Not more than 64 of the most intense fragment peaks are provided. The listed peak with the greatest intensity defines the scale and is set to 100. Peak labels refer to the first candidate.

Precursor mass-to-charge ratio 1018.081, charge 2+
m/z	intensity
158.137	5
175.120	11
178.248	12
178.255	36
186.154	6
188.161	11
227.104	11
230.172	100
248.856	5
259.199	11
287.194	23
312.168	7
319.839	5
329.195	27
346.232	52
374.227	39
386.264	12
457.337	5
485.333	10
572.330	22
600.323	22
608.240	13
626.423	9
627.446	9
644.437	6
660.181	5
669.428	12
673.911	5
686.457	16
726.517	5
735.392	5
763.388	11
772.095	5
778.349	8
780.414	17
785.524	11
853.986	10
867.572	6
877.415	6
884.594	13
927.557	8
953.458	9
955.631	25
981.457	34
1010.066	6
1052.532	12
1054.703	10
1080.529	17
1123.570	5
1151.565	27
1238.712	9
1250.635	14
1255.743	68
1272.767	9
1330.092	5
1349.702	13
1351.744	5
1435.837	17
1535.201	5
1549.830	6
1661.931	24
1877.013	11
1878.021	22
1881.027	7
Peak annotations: 175.120 [y1]; 329.195 [y3]; 686.457 [y4]; 785.524 [y5]; 884.594 [y6]; 955.631 [y7]; 1054.703 [y8]; 1272.767 [y9]; 1435.837 [y10]; 1661.931 [y12]; 287.194 [b1]; 374.227 [b2]; 600.323 [b4]; 763.388 [b5]; 981.457 [b6]; 1080.529 [b7]; 1151.565 [b8]; 1250.635 [b9]; 1349.702 [b10]; 853.986 [b11(2+)]; 312.168 [y3-17]; 669.428 [y4-17]; 867.572 [y6-17]; 1255.743 [y9-17]; 259.199 [a1]; 346.232 [a2]; 572.330 [a4]; 735.392 [a5]; 953.458 [a6]; 1052.532 [a7]; 1123.570 [a8]; 227.104 [int(PE)]; 457.337 [int(VK[TMT6plex])]; 608.240 [int(PEYW[Dioxidation])]; 627.446 [int(AVVK[TMT6plex])]; 778.349 [int(PEYW[Dioxidation]VA)]; 230.172 [whole tag]
Candidates, best first:
1) [TMT6plex]-GSPEYW[Dioxidation]VAVVK[TMT6plex]PGR 0.90
Monoisotopic mass: 2034.1304 Da; Intensity explained: 75%; Bonds covered: 11 of 13; Species: Desulfitobacterium hafniense; Observed mass: 2034.147 Da

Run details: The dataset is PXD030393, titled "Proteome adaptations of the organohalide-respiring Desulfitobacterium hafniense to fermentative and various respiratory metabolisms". The origin of the sample is Desulfitobacterium hafniense DCB-2. Experimental condition: strain: DCB-2; material: cells; extract: OFF-Gel peptide fraction; fraction: 12. Digestion of the proteins employed trypsin. Spectra were recorded on Orbitrap Fusion Lumos using HCD fragmentation.